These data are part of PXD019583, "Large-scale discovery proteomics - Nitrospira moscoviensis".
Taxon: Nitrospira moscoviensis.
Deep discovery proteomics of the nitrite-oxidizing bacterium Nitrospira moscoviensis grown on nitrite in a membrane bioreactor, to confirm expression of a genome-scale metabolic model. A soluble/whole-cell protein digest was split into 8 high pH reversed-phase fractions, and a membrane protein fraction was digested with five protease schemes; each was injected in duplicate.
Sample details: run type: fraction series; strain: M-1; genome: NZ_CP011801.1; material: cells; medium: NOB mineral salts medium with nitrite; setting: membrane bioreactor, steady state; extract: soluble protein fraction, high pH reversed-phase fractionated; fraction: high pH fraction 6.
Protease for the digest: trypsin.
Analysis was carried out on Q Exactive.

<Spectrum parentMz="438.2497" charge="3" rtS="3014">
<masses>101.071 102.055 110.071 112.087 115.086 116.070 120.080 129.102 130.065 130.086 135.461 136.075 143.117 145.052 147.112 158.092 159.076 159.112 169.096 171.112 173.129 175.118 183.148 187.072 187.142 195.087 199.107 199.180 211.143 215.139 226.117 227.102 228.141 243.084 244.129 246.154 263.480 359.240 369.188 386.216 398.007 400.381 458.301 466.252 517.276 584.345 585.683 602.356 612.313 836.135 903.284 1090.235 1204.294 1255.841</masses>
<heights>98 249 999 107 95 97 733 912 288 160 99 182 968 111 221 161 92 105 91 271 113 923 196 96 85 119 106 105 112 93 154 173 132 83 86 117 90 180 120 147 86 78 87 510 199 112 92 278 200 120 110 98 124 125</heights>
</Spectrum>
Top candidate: KAWPEVGSVLAR
Chance of being right: 0.99
Modified residues: none
Elemental formula: C60H97N17O16
Matched intensity: 30%
Backbone bonds with an ion: 7 of 11
Precursor neutral mass: 1311.727 Da
Order not shown by the fragments: K1-W3, P4-E5, G7-S8
Interpreted peaks:
175.12,y1+
466.25,b4-NH3+
602.36,y6+
102.06,imm(E)
612.31,b5+
359.24,y3+
158.09,y1-NH3+
226.12,int. VGS-H2O
386.22,b3+
369.19,b3-NH3+
246.15,y2+
584.35,y6-H2O+
112.09,imm(R-NH3)
458.30,y4+
244.13,int. VGS